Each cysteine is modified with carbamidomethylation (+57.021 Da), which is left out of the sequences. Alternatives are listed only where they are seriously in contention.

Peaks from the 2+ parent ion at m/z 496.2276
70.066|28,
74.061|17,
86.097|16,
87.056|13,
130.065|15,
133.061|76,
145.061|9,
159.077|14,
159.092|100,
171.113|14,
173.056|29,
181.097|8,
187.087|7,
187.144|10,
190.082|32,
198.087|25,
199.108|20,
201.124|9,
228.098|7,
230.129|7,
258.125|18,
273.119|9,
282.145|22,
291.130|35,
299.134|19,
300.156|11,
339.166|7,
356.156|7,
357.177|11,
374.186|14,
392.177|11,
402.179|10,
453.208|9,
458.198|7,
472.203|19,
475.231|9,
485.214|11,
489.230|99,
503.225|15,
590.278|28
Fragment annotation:
ion	m/z
y(1)+ +N	133.061
y(2)+ +G	190.082
y(3)+ +T	291.130
y(4)+ +T	392.177
y(5)+ +P	489.230
y(6)+ +T	590.278
b(2)+ +GS	145.061
b(4)+ +AW	402.179
b(5)+ +T	503.225
y(2)-NH3+	173.056
y(3)-H2O+	273.119
y(5)-NH3+	472.203
b(3)-H2O+	198.087
b(5)-H2O+	485.214
a(5)+	475.231
SA internal	159.077
TP-CO internal	171.113
TP-H2O internal	181.097
TP internal	199.108
AW-CO internal	230.129
AW internal	258.125
TPT-H2O internal	282.145
TPT internal	300.156
PTTG internal	357.177
P immonium	70.066
T immonium	74.061
N immonium	87.056
W immonium	159.092
Sequence: GSAWTPTTGN
Match confidence: almost certain
Other possibilities: -
Calculated mass: 990.4407 Da
Explained intensity: 85%
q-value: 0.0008
Protein match: Uncharacterized protein (NVIE_016740, A0A060HS03)
Measured neutral mass: 990.441 Da
Peptide ends: one end was not made by the enzyme
Residues whose order the peaks leave open: G1-S2, A3-W4

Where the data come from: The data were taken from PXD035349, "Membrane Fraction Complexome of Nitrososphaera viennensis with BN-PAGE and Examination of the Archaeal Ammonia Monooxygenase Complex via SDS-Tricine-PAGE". The origin of the sample is Nitrososphaera viennensis EN76. Recorded for this sample: strain: EN76; material: membrane fraction; medium: freshwater medium with ammonium chloride and pyruvate; setting: continuous bioreactor culture; extract: n-dodecyl-beta-D-maltoside solubilised membrane proteins, gel bands. Protease used: trypsin. Acquisition instrument: Q Exactive HF. The peak lists were processed by MaxQuant, which moves fragments of known charge to their 1+ m/z.